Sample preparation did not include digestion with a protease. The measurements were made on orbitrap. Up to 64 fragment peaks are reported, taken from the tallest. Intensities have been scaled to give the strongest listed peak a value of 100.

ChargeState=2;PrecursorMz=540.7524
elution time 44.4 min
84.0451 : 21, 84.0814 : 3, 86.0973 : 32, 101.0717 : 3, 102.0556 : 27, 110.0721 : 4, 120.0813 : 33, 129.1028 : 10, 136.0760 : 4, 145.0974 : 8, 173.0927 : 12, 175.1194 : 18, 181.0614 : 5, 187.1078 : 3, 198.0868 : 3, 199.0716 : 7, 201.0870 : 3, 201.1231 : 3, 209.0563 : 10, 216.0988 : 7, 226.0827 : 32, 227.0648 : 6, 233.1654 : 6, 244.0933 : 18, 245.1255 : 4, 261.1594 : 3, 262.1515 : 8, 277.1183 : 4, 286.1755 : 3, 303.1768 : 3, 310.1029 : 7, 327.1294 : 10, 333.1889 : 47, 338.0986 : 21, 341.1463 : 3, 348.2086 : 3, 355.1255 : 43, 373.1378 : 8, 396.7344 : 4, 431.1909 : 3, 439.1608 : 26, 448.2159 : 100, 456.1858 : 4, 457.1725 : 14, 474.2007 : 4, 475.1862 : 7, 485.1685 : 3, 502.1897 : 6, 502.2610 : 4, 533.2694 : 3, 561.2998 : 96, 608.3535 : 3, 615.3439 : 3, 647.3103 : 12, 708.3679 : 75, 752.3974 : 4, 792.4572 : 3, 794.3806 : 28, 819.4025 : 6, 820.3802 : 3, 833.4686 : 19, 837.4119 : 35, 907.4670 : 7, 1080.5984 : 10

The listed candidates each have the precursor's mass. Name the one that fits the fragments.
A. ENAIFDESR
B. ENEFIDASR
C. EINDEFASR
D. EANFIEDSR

Option: B; peptide: ENEFIDASR.

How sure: high, 99%
Annotated peaks: 448.2159 -> y4, 561.2998 -> y5, 708.3679 -> y6, 333.1889 -> y3, 355.1255 -> b3-H2O, 837.4119 -> y7, 120.0813 -> Imm-F, 86.0973 -> Imm-L/I, 226.0827 -> b2-H2O, 102.0556 -> a1, 84.0451 -> Imm-E-H2O, 175.1194 -> y1, 244.0933 -> b2, 262.1515 -> y2, 373.1378 -> b3, 216.0988 -> a2, 233.1654 -> int FI-CO, 819.4025 -> y7-H2O, 502.1897 -> b4-H2O, 227.0648 -> b2-NH3, 245.1255 -> y2-NH3, 277.1183 -> int EF, 431.1909 -> y4-NH3, 820.3802 -> y7-NH3, 261.1594 -> int FI